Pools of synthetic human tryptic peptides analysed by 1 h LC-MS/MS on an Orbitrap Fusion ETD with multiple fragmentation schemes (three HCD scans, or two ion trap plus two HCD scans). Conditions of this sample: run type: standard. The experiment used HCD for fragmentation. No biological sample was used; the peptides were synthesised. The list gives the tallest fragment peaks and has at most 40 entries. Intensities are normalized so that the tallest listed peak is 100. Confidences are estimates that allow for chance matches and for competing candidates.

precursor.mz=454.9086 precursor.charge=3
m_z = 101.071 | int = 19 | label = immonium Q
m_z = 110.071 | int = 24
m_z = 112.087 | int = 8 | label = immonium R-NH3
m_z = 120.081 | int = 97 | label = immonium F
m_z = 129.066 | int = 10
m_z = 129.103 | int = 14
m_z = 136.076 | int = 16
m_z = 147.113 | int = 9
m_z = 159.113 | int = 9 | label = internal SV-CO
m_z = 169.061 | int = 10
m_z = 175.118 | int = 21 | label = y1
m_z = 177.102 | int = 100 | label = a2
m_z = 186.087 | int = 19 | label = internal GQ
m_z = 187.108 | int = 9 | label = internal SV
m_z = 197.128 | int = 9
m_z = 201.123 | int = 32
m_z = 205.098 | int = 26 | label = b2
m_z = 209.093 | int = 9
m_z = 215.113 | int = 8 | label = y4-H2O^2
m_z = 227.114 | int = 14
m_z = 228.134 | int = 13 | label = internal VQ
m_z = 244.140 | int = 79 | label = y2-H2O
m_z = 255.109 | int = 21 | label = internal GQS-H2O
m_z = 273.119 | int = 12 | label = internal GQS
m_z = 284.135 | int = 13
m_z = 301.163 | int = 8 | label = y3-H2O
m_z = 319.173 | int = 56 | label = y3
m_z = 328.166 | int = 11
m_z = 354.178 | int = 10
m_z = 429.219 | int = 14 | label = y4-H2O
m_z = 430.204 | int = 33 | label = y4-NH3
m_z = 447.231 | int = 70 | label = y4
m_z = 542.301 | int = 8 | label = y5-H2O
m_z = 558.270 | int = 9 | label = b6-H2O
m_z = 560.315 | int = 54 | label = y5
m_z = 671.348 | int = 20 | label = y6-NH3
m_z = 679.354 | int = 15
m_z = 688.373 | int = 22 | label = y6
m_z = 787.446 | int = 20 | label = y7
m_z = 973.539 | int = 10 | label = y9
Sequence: GFGQSVVQLQGSR
How sure: 99%
Runners-up: none close
PTMs: none
Share of listed intensity explained: 80%
Residues whose order the peaks leave open: G1-F2, G3-Q4, S5-V6, G11-S12